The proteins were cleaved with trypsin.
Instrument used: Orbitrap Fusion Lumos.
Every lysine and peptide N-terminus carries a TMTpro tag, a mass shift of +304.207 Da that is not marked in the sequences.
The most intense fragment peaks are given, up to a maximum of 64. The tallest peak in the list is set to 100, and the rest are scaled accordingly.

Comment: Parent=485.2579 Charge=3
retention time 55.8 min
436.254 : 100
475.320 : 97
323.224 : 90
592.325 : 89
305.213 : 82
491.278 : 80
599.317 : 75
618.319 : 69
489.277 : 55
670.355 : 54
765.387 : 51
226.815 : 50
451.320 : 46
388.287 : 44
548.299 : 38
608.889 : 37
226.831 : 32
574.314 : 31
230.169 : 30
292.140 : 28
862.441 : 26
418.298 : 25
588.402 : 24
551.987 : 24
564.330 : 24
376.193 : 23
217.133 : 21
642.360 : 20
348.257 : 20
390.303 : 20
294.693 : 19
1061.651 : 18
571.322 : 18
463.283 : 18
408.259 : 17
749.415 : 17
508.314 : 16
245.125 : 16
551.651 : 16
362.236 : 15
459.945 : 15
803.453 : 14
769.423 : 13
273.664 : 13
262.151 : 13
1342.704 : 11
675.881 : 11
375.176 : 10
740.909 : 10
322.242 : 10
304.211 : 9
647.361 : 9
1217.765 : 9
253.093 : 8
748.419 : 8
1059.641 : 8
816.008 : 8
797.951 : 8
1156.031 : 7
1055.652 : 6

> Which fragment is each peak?
y2 +SR 262.151
y3 +N 376.193
y4 +I 489.277
y5 +E 618.319
y6 +F 765.387
y7 +P 862.441
b1 +G 362.236
b2 +E 491.278
b3 +T 592.325
y2-NH3 245.125
b3-H2O 574.314
a2 463.283
a3 564.330
whole tag 305.213

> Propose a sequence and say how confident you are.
{"GETPFEINSR": 0.99}

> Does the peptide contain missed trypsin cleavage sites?
No missed cleavages.

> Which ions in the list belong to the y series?
y2, y3, y4, y5, y6 and y7.

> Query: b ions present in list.
b1, b2 and b3.

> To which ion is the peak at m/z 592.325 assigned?
m/z 592.325 = b3; the first 3 residues (GET), charge 1+.